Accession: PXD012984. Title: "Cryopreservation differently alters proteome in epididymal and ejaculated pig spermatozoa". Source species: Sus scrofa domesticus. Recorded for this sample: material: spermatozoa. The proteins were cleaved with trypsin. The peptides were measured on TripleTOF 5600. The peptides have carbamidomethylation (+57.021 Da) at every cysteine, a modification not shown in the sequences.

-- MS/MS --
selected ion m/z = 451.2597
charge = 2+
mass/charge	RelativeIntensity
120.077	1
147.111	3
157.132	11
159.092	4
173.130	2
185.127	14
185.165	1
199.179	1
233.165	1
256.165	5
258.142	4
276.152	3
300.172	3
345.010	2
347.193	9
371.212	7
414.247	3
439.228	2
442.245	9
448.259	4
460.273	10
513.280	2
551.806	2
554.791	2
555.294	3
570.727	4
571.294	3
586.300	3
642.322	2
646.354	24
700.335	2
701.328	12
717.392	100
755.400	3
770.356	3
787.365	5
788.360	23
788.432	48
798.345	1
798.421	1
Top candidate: LAAWLAEK
Conf.: 99%
Modifications: none; Formula: C43H68N10O11; Mass error: -2.3 ppm; Matched intensity: 73%; Cleavages seen: 7 of 7; Precursor neutral mass: 900.505 Da; Order not fixed by the main ion series: none
Assigned peaks:
147.111: y1
276.152: y2
347.193: y3
460.273: y4
646.354: y5
717.392: y6
788.432: y7
185.127: b2
256.165: b3
442.245: b4
755.400: b7
258.142: y2-H2O
157.132: a2
414.247: a4
300.172: int. WL
159.092: imm(W)